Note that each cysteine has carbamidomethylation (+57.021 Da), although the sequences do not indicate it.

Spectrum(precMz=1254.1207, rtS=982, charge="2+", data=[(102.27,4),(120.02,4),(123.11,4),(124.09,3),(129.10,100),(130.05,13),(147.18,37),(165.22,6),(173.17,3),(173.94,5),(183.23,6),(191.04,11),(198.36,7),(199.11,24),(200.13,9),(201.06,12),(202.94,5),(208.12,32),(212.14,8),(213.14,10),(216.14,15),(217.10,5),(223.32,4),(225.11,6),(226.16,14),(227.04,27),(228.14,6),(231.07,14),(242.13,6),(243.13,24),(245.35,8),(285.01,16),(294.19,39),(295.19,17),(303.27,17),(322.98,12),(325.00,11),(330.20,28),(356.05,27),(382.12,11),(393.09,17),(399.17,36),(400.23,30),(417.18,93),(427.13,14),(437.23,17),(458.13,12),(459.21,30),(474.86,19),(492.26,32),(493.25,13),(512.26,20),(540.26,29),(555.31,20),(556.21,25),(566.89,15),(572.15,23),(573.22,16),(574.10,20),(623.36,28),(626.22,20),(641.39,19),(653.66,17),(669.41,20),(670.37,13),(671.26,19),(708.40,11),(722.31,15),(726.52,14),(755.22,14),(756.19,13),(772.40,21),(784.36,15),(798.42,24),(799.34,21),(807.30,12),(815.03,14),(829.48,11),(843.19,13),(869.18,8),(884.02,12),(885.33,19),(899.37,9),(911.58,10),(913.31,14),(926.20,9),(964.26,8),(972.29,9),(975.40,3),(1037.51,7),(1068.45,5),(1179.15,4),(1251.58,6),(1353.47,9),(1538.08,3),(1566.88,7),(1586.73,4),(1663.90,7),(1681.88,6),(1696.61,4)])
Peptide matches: {"SSKNPEEAELEDTLNQVMVVFK": "near certain"}
Modifications: none
Explained intensity: 30%
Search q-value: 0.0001
Labelled peaks: y2 294.19, y4 492.26, y5 623.36, y6 722.31, b3 303.27, b4 417.18, b7 772.40, b9 972.29, b15 2+ 829.48, y1-H2O 129.10, b4-H2O 399.17, b6-NH3 626.22, b10-NH3 1068.45, y1 or a2 147.18, imm(F) 120.02, y4 isotope 493.25

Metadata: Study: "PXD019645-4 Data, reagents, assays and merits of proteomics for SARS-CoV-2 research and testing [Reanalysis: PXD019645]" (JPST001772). enzyme=trypsin. Data were collected on Orbitrap Fusion Lumos. Low-resolution MS/MS; allow 0.5 m/z on fragment masses.